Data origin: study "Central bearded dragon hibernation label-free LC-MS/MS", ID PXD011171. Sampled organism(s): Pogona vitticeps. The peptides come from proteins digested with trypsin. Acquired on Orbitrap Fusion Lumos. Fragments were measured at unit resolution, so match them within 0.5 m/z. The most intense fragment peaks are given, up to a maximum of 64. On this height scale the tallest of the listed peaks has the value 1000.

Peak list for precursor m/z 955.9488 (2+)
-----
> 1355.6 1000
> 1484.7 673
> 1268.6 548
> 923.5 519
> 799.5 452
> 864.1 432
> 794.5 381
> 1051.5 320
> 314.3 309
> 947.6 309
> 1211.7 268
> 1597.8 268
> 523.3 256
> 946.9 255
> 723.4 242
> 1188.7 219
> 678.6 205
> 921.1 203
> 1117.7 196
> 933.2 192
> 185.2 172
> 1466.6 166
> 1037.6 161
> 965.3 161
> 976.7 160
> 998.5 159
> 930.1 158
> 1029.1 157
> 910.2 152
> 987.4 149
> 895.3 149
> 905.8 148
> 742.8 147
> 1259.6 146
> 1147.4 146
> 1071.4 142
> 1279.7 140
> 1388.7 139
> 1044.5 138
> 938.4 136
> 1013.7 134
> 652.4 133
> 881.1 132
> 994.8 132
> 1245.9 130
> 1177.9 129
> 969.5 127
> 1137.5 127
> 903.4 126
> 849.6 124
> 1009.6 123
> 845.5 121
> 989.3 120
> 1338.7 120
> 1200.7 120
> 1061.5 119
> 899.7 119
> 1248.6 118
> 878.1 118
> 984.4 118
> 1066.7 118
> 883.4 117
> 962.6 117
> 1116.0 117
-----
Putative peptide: ALELESGC(cam)KEAAEGYQR 99%
Mods: carbamidomethylation on C8; Elemental formula: C79H127N23O30S; Mass error: -0.5 ppm; Matched intensity: 55%; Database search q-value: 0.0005; Species: Pogona vitticeps; Residues the ladder does not order: A1-L2, G14-R17
Annotated peaks:
-----
> 1355.6 1000 (y12)
> 1484.7 673 (y13)
> 1268.6 548 (y11)
> 923.5 519 (y8)
> 799.5 452 (y14^2)
> 864.1 432 (y15^2)
> 794.5 381 (y7)
> 1051.5 320 (y9)
> 314.3 309 (b3)
> 947.6 309 (none)
> 1211.7 268 (y10)
> 1597.8 268 (y14)
> 523.3 256 (y4)
> 946.9 255 (precursor-H2O^2)
> 723.4 242 (y6)
> 1188.7 219 (b11)
> 678.6 205 (y12^2)
> 921.1 203 (none)
> 1117.7 196 (b10)
> 933.2 192 (none)
> 185.2 172 (b2)
> 1466.6 166 (none)
> 1037.6 161 (none)
> 965.3 161 (none)
> 976.7 160 (none)
> 998.5 159 (none)
> 930.1 158 (none)
> 1029.1 157 (none)
> 910.2 152 (none)
> 987.4 149 (none)
> 895.3 149 (none)
> 905.8 148 (none)
> 742.8 147 (y13^2)
> 1259.6 146 (b12)
> 1147.4 146 (none)
> 1071.4 142 (none)
> 1279.7 140 (none)
> 1388.7 139 (b13)
> 1044.5 138 (none)
> 938.4 136 (none)
> 1013.7 134 (none)
> 652.4 133 (y5)
> 881.1 132 (none)
> 994.8 132 (none)
> 1245.9 130 (none)
> 1177.9 129 (none)
> 969.5 127 (none)
> 1137.5 127 (none)
> 903.4 126 (none)
> 849.6 124 (none)
> 1009.6 123 (none)
> 845.5 121 (none)
> 989.3 120 (none)
> 1338.7 120 (none)
> 1200.7 120 (none)
> 1061.5 119 (none)
> 899.7 119 (none)
> 1248.6 118 (none)
> 878.1 118 (none)
> 984.4 118 (none)
> 1066.7 118 (none)
> 883.4 117 (none)
> 962.6 117 (none)
> 1116.0 117 (none)
-----